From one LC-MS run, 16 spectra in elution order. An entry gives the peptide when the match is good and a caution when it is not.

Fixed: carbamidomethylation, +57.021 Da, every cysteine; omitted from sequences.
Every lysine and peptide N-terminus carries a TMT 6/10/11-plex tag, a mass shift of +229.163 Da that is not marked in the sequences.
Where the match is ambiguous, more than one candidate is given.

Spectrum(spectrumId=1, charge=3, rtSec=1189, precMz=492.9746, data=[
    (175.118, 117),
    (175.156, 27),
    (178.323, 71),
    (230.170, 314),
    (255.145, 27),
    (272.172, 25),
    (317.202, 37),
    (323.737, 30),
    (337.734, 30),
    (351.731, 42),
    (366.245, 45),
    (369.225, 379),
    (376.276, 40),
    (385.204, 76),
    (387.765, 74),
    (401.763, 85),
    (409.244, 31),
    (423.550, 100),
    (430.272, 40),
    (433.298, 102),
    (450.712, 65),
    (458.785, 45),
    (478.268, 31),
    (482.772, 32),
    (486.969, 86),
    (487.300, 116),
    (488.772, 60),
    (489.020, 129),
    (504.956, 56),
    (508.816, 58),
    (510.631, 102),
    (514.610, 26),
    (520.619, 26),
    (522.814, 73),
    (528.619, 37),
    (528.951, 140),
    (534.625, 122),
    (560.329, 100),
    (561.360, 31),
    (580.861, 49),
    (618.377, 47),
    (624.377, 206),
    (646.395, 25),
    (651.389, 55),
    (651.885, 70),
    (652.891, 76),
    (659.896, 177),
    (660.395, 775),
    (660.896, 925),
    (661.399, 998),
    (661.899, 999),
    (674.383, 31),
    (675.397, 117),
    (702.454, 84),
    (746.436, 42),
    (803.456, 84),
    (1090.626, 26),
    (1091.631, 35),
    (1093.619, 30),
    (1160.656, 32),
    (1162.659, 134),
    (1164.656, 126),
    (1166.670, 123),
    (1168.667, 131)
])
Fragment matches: 376.28 y1 +K; 433.30 y2 +G; 561.36 y3 +Q; 618.38 y4 +G; 675.40 y5 +G; 746.44 y6 +A; 803.46 y7 +G; 580.86 y8^2 +K; 317.20 b1 +S; 337.73 b2^2 +K; 366.25 b3^2 +G; 401.76 b4^2 +A; 430.27 b5^2 +G; 458.79 b6^2 +G; 522.81 b7^2 +Q; 486.97 prec-18^3; 487.30 prec-17^3; 230.17 cleaved tag
Likeliest peptide: SKGAGGQGK 0.90

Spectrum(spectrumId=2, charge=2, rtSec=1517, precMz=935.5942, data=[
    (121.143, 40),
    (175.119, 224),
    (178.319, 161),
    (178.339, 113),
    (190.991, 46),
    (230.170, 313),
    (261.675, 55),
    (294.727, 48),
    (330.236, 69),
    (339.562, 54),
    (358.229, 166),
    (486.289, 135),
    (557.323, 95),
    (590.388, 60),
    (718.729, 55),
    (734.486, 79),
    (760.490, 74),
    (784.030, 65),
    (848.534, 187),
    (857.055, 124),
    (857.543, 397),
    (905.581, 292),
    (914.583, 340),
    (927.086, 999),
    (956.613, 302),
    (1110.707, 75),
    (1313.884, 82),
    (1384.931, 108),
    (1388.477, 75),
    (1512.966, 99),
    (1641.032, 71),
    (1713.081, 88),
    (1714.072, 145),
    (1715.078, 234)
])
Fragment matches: 175.12 y1 +R; 760.49 y4 +KVE; 956.61 y6 +PV; 1313.88 y7 +K; 1512.97 y9 +QA; 358.23 b1 +Q; 486.29 b2 +Q; 557.32 b3 +A; 914.58 b4 +K; 1110.71 b6 +PV; 734.49 b7^2 +K; 784.03 b8^2 +V; 848.53 b9^2 +E; 330.24 a1; 927.09 prec-17^2; 230.17 cleaved tag
Likeliest peptide: QQAKPVKVER 0.99

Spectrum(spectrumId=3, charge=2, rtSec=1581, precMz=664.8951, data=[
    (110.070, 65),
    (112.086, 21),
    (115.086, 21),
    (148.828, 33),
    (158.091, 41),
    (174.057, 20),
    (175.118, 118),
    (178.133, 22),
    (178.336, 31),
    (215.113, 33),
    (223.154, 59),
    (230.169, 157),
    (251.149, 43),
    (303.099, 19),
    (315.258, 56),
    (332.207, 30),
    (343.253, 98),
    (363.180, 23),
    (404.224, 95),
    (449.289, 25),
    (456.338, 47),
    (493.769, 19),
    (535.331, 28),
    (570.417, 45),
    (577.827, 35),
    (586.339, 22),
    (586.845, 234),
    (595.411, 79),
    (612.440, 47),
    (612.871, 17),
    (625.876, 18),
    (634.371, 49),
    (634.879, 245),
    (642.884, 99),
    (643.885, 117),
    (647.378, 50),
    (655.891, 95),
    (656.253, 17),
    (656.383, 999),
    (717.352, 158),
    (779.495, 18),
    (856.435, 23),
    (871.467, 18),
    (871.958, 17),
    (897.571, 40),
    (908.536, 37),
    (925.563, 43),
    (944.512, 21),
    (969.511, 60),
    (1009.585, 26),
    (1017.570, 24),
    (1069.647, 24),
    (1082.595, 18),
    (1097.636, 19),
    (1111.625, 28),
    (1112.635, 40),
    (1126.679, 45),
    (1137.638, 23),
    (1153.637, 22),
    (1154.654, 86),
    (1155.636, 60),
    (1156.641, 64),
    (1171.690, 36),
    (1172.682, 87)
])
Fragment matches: 175.12 y1 +R; 404.22 y4 +TAG; 717.35 y7 +PSE; 493.77 y9^2 +IR; 343.25 b1 +I; 456.34 b2 +I; 612.44 b3 +R; 925.56 b6 +PSE; 1097.64 b8 +TA; 1154.65 b9 +G; 158.09 y1-17; 215.11 y2-17; 856.44 y8-17; 969.51 y9-17; 595.41 b3-17; 779.50 b5-17; 908.54 b6-17; 1009.59 b7-17; 1137.64 b9-17; 315.26 a1; 897.57 a6; 1069.65 a8; 1126.68 a9; 655.89 prec-18^2; 656.38 prec-17^2; 112.09 immonium R-17; 230.17 cleaved tag
Likeliest peptide: IIRPSETAGR 0.99

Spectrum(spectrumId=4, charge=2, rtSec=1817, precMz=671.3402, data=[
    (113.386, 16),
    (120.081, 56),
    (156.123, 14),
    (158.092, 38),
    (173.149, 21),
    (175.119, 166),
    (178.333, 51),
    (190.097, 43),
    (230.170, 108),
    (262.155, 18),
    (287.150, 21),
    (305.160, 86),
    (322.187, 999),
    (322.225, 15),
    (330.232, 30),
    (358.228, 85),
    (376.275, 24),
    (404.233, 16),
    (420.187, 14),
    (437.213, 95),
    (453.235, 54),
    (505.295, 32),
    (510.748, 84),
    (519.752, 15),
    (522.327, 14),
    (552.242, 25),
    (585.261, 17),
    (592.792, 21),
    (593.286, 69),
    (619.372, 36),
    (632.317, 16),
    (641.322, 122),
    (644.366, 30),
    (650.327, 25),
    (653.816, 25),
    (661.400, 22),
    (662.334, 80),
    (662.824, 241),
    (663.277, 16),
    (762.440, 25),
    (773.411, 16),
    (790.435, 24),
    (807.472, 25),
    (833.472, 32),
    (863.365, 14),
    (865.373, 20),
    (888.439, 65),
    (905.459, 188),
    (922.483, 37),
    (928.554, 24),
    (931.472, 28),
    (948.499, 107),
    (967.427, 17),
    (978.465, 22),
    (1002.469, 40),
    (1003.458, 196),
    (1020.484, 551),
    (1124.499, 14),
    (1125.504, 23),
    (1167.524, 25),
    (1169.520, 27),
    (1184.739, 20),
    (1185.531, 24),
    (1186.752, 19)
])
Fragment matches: 175.12 y1 +R; 322.19 y2 +F; 437.21 y3 +D; 552.24 y4 +D; 358.23 b1 +Q; 505.30 b2 +F; 661.40 b3 +R; 790.44 b4 +E; 905.46 b5 +D; 453.24 b5^2; 1020.48 b6 +D; 510.75 b6^2; 158.09 y1-17; 305.16 y2-17; 420.19 y3-17; 663.28 y5-18; 967.43 y7-17; 644.37 b3-17; 773.41 b4-17; 888.44 b5-17; 1002.47 b6-18; 1003.46 b6-17; 330.23 a1; 762.44 a4; 662.33 prec-18^2; 662.82 prec-17^2; 120.08 immonium F; 230.17 cleaved tag
Likeliest peptide: QFREDDFR 0.99

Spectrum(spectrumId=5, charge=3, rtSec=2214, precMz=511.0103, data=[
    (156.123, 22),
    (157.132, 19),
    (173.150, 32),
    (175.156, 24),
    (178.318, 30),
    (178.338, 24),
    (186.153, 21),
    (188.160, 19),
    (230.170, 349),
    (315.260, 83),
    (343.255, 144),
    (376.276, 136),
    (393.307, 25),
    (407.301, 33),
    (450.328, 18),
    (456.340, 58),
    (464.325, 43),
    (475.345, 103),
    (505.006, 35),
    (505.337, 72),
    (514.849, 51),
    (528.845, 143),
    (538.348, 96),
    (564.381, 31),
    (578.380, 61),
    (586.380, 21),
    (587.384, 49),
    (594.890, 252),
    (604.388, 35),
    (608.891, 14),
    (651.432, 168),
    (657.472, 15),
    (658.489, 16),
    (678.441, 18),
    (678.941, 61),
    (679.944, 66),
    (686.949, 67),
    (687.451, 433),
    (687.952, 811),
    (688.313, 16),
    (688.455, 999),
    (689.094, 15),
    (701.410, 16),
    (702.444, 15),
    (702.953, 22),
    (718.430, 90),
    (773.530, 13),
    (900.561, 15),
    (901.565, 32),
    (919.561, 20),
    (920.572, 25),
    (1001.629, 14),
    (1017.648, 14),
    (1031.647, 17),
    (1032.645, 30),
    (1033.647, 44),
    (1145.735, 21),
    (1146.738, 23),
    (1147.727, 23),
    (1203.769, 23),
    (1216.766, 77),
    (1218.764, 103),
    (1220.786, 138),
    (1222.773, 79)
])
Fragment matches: 376.28 y1 +K; 475.35 y2 +V; 604.39 y3 +E; 718.43 y4 +N; 538.35 y5^2 +K; 594.89 y6^2 +I; 343.26 b1 +I; 456.34 b2 +I; 407.30 b3^2 +K; 464.33 b4^2 +N; 528.85 b5^2 +E; 578.38 b6^2 +V; 586.38 y3-18; 701.41 y4-17; 315.26 a1; 505.01 prec-18^3; 505.34 prec-17^3; 230.17 cleaved tag
Likeliest peptide: IIKNEVK 0.99

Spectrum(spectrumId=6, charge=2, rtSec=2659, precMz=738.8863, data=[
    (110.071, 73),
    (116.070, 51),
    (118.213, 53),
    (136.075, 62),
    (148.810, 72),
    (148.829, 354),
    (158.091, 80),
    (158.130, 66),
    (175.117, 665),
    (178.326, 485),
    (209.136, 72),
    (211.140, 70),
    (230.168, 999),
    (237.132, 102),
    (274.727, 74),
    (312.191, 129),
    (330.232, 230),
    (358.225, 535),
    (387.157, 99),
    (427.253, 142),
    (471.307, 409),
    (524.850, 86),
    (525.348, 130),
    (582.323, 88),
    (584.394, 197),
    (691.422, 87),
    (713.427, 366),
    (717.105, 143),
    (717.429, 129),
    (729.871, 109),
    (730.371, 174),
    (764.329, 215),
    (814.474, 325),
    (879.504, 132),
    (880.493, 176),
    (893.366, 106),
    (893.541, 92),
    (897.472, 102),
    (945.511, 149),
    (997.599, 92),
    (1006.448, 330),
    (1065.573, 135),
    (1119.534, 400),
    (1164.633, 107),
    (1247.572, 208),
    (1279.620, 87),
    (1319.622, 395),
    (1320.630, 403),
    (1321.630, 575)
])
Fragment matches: 175.12 y1 +R; 764.33 y6; 893.37 y7 +E; 1006.45 y8 +L; 1119.53 y9 +I; 358.23 b1 +Q; 471.31 b2 +I; 584.39 b3 +L; 713.43 b4 +E; 814.47 b5 +T; 945.51 b6 +M; 158.09 y1-17; 387.16 y3-17; 330.23 a1; 729.87 prec-18^2; 730.37 prec-17^2; 230.17 cleaved tag
Likeliest peptide: QILETMQNDR 0.99

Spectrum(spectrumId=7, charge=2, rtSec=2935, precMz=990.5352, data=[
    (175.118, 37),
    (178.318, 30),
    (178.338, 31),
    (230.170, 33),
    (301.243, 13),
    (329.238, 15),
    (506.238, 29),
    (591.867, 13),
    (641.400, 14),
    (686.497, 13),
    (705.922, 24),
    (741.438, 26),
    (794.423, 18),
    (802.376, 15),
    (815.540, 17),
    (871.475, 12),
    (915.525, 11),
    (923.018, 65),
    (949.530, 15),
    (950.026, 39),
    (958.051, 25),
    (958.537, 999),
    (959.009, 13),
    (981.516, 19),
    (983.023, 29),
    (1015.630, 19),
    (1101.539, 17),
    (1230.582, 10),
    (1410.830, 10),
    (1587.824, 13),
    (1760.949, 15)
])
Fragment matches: 175.12 y1 +R; 506.24 y4 +AME; 329.24 b1 +V; 686.50 b2 +K; 815.54 b3 +E; 1101.54 y10-64; 1230.58 y11-64; 1410.83 b9-64; 301.24 a1; 958.54 prec-64^2; 230.17 cleaved tag
Likeliest peptide: VKEGM[+15.9949]NIVEAMER 0.85

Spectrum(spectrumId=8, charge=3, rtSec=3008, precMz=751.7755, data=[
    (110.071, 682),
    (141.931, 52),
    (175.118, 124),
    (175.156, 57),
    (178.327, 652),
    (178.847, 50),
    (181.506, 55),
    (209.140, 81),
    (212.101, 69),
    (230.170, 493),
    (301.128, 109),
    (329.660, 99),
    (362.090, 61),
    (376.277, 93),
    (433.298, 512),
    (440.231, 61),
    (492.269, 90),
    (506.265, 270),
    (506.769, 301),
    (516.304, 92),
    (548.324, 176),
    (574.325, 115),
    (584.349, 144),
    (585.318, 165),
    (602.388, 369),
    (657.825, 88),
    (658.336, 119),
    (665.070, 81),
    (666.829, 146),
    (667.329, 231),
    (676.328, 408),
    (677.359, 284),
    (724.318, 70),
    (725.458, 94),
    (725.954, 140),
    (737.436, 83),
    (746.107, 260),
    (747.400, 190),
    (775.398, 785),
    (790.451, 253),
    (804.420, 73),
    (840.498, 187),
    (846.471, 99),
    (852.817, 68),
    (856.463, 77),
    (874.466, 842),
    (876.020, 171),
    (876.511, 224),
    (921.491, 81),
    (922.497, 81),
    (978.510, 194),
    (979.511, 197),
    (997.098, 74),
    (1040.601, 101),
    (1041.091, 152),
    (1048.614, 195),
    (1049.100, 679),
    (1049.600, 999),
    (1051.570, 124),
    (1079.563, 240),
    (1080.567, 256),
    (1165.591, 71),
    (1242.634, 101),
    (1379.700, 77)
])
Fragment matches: 175.12 y1 +R; 574.33 y5; 804.42 y7 +TE; 1165.59 y10 +DFV; 790.45 y12^2 +GK; 602.39 b5^2; 725.46 b7^2 +FV; 840.50 b9^2 +TE; 876.02 b10^2 +A; 746.11 prec-17^3; 230.17 cleaved tag; 725.95 b7^2 M+1
Likeliest peptide: KSGKDFVTEALQSR 0.90

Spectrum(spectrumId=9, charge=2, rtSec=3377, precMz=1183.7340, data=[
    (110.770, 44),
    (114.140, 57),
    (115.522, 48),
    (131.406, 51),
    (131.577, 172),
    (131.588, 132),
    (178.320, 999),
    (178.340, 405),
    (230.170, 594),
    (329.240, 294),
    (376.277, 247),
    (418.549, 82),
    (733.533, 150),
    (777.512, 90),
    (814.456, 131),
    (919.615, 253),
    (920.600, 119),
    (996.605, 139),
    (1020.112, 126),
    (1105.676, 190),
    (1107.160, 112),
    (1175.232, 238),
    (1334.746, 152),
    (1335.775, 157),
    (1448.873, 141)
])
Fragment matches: 376.28 y1 +K; 733.53 y2 +K; 919.62 y3 +W; 329.24 b1 +V; 814.46 b5; 1175.23 prec-17^2; 230.17 cleaved tag
Likeliest peptide: VINEEYKIWKK 0.99

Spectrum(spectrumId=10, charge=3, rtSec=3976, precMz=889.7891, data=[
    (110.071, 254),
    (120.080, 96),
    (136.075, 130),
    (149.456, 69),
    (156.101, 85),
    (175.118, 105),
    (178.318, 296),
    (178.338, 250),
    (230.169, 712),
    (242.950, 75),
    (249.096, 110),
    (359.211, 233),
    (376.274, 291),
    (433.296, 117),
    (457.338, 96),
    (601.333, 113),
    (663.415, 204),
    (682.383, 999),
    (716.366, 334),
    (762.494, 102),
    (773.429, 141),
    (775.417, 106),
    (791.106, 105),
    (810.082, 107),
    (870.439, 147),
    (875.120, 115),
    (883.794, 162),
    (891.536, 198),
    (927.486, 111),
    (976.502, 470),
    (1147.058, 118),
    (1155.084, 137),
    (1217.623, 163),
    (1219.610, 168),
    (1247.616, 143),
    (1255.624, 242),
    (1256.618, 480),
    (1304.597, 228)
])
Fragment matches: 376.27 y1 +K; 663.42 y4 +SSL; 762.49 y5 +V; 891.54 y6 +E; 682.38 y10^2; 775.42 y12^2 +AD; 976.50 y16^2; 1155.08 y19^2 +LED; 359.21 b1 +E; 601.33 b3 +LE; 716.37 b4 +D; 1304.60 b10; 870.44 b6-18; 883.79 prec-18^3; 230.17 cleaved tag
Likeliest peptide: ELEDATETADAMNREVSSLK 0.90

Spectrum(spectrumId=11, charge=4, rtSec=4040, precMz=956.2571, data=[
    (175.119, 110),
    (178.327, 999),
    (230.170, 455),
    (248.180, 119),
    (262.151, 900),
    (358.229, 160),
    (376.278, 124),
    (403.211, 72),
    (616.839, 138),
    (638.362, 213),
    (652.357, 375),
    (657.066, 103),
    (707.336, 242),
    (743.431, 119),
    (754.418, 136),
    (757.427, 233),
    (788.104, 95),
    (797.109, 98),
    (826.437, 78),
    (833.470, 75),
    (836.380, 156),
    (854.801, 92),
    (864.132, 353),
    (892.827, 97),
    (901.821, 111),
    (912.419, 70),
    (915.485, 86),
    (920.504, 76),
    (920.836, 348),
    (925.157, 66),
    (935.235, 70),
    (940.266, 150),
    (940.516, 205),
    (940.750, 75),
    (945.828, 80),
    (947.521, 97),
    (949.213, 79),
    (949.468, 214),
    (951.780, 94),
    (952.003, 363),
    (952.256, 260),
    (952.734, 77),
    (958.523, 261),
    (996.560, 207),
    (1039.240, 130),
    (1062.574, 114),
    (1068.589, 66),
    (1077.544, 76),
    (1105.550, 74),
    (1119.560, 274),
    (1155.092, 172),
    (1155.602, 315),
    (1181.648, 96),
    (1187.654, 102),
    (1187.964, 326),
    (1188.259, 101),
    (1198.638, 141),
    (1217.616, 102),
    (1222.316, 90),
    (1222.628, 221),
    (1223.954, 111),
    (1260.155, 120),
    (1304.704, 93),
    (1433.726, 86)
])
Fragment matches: 175.12 y1 +R; 262.15 y2 +S; 707.34 y7; 836.38 y8 +E; 949.47 y9 +L; 1119.56 y11 +GL; 1433.73 y14 +SNL; 1155.09 y19^2; 1260.16 y21^2 +PL; 1155.60 y27^3; 358.23 b1 +Q; 616.84 b6^2; 652.36 b7^2 +A; 757.43 b9^2 +PL; 797.11 b14^3; 864.13 b16^3 +SN; 901.82 b17^3 +L; 920.84 b18^3 +G; 958.52 b19^3 +L; 1039.24 b21^3 +LE; 952.00 prec-17^4; 230.17 cleaved tag; 952.26 prec-17^4 M+1
Likeliest peptide: QQMEEKAPLPKYEESNLGLLESSVGDSR 0.90

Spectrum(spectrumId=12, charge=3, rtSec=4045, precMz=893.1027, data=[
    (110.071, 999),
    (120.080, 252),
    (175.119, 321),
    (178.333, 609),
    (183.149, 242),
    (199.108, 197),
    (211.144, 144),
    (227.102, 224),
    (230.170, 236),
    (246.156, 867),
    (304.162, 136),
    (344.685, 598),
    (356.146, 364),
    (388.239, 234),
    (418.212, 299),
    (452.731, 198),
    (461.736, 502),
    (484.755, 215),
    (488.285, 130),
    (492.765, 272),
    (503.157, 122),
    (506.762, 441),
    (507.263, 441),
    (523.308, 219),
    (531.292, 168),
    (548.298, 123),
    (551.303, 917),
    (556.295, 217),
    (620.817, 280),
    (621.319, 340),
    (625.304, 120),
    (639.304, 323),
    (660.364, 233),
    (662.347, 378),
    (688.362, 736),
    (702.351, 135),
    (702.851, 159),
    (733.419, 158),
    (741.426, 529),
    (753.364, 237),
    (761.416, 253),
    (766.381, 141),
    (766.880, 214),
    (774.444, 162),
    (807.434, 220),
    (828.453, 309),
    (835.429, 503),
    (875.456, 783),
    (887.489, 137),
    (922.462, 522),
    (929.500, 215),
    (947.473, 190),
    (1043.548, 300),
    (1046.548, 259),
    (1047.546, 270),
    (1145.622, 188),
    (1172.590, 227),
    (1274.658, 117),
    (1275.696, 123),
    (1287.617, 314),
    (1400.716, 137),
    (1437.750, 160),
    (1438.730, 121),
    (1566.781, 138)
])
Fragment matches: 175.12 y1 +R; 246.16 y2 +A; 531.29 y5 +LGD; 741.43 y7 +PL; 828.45 y8 +S; 929.50 y9 +T; 1043.55 y10 +N; 1172.59 y11 +E; 1287.62 y12 +D; 388.24 b2 +AS; 551.30 b3 +Y; 688.36 b4 +H; 344.69 b4^2; 835.43 b5 +F; 922.46 b6 +S; 461.74 b6^2; 639.30 b9^2 +PEE; 753.36 b11^2 +LD; 452.73 b6-18^2; 523.31 a3; 660.36 a4; 807.43 a5; 183.15 PL-28 internal; 199.11 PE-28 internal; 211.14 PL internal; 227.10 PE internal; 356.15 PEE internal; 110.07 immonium H; 120.08 immonium F; 230.17 cleaved tag
Likeliest peptide: ASYHFSPEELDENTSPLLGDAR 0.99

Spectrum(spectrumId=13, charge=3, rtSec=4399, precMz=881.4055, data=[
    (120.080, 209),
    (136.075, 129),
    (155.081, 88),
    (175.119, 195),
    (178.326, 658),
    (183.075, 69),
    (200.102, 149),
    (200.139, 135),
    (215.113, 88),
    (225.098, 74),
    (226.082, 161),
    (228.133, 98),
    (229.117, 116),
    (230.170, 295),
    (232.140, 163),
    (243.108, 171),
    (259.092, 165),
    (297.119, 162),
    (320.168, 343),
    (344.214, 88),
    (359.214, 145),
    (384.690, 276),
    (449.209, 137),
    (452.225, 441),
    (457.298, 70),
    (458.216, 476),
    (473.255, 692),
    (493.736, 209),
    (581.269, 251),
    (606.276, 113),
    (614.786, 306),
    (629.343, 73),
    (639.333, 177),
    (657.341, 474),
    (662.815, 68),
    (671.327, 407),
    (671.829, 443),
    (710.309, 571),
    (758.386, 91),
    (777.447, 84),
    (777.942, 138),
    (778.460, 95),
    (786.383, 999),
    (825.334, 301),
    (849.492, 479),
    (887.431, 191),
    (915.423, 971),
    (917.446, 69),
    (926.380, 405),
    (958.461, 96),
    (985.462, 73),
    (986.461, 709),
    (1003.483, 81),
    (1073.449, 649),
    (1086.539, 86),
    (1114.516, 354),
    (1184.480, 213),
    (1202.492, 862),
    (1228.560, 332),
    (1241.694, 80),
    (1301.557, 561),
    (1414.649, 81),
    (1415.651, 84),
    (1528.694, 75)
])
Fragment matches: 175.12 y1 +R; 232.14 y2 +G; 452.23 y4 +GY; 581.27 y5 +E; 710.31 y6 +E; 825.33 y7 +D; 926.38 y8 +T; 1073.45 y9 +F; 1202.49 y10 +E; 1301.56 y11 +V; 1414.65 y12 +L; 1528.69 y13 +N; 359.21 b1 +E; 473.26 b2 +N; 657.34 b4 +PS; 786.38 b5 +E; 915.42 b6 +E; 986.46 b7 +A; 1114.52 b8 +Q; 1228.56 b9 +N; 215.11 y2-17; 1184.48 y10-18; 639.33 b4-18; 629.34 a4; 758.39 a5; 887.43 a6; 958.46 a7; 200.10 AQ internal; 200.14 NL-28 internal; 228.13 NL internal; 229.12 VE internal; 243.11 QN internal; 259.09 EE internal; 120.08 immonium F; 136.08 immonium Y; 230.17 cleaved tag; 1415.65 y12 M+1
Likeliest peptide: ENPSEEAQNLVEFTDEEGYGR 0.99

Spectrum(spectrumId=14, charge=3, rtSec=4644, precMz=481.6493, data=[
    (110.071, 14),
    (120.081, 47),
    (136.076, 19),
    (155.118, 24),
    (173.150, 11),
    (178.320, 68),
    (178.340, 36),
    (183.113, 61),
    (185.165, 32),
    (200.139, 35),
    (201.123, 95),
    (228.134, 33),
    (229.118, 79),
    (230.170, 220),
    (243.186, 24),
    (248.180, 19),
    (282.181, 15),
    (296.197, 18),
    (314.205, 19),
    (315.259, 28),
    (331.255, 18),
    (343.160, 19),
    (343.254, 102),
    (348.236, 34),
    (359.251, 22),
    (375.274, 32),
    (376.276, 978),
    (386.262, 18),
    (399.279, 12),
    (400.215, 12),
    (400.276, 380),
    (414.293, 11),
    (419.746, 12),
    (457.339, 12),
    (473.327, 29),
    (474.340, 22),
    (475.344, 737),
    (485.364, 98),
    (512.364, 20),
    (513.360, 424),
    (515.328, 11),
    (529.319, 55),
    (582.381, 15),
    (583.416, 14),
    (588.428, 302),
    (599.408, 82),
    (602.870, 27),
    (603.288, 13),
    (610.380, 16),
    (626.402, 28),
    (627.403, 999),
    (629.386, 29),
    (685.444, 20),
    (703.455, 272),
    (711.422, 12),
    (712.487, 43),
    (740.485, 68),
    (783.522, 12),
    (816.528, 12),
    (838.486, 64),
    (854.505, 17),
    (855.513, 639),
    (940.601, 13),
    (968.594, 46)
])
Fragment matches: 376.28 y1 +K; 475.34 y2 +V; 588.43 y3 +L; 703.46 y4 +D; 343.25 b1 +L; 400.28 b2 +G; 513.36 b3 +L; 627.40 b4 +N; 740.49 b5 +I; 855.51 b6 +D; 968.59 b7 +L; 359.25 y1-17; 685.44 y4-18; 610.38 b4-17; 838.49 b6-17; 315.26 a1; 485.36 a3; 599.41 a4; 712.49 a5; 940.60 a7; 200.14 LN-28 internal; 201.12 ID-28 internal; 228.13 LN internal; 229.12 ID internal; 343.16 NID internal; 230.17 cleaved tag
Likeliest peptide: LGLNIDLVK 0.75

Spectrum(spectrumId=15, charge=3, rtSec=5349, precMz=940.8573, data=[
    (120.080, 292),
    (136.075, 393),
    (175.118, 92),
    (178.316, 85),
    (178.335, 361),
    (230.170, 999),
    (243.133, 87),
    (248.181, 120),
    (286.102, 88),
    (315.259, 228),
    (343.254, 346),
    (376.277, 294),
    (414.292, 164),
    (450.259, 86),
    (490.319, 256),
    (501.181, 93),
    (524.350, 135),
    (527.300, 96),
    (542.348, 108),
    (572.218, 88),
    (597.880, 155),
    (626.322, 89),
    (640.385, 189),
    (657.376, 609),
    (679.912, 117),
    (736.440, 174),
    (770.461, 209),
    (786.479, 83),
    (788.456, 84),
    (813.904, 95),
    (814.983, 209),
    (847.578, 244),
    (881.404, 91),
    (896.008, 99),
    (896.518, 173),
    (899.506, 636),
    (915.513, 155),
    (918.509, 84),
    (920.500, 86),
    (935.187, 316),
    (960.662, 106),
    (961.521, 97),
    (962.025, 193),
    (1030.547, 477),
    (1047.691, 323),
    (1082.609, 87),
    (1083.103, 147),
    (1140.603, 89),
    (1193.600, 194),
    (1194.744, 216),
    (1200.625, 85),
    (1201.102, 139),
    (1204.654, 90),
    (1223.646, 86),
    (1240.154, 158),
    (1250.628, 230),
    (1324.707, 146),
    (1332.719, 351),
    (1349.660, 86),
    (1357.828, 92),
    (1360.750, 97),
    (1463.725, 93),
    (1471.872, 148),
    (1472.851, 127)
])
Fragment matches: 376.28 y1 +K; 490.32 y2 +N; 847.58 y3 +K; 960.66 y4 +I; 1047.69 y5 +S; 524.35 y5^2; 1194.74 y6 +F; 597.88 y6^2; 1357.83 y7 +Y; 1471.87 y8 +N; 736.44 y8^2; 896.01 y11^2 +YGV; 961.52 y12^2 +M; 1082.61 y14^2 +LE; 343.25 b1 +I; 414.29 b2 +A; 542.35 b3 +Q; 657.38 b4 +D; 770.46 b5 +L; 899.51 b6 +E; 1030.55 b7 +M; 1193.60 b8 +Y; 1250.63 b9 +G; 1463.73 b11 +VN; 315.26 a1; 935.19 prec-17^3; 243.13 LE internal; 120.08 immonium F; 136.08 immonium Y; 230.17 cleaved tag; 896.52 y11^2 M+1; 962.03 y12^2 M+1; 1083.10 y14^2 M+1
Likeliest peptide: IAQDLEMYGVNYFSIKNK 0.99

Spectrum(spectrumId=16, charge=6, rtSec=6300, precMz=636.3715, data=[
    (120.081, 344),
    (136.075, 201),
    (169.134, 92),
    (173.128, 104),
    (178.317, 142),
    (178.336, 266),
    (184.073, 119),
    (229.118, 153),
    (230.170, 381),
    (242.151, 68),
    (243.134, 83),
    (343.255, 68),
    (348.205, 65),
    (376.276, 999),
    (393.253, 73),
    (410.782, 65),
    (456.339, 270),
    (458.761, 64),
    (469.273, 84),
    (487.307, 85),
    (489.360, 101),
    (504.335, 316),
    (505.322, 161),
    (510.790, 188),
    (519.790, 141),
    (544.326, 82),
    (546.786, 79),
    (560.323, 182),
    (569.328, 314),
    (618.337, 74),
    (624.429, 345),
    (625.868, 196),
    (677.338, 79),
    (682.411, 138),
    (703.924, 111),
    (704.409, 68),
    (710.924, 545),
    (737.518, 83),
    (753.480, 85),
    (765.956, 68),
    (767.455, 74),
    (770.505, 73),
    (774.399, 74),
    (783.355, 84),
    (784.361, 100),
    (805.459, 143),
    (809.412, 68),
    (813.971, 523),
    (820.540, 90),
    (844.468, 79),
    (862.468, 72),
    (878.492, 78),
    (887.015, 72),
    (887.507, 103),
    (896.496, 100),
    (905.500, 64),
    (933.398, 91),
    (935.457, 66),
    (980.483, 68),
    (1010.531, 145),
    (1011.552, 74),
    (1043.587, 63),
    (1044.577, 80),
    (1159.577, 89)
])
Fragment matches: 376.28 y1 +K; 504.34 y2 +Q; 813.97 y12^2; 343.26 b1 +L; 456.34 b2 +L; 624.43 b4 +PA; 737.52 b5 +L; 765.96 b12^2; 887.02 b14^2 +NQ; 805.46 y12-17^2; 878.49 b14-17^2; 230.17 cleaved tag
Likeliest peptide: LLPALTVLDIHDNQLTSLPSAIRELENLQK 0.90

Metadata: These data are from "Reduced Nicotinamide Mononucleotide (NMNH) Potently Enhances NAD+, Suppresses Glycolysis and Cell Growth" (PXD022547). The sample is from Homo sapiens. Sample details: material: cultured cells. The proteins underwent trypsin digestion. How were the spectra acquired? On Orbitrap Fusion Lumos, using HCD.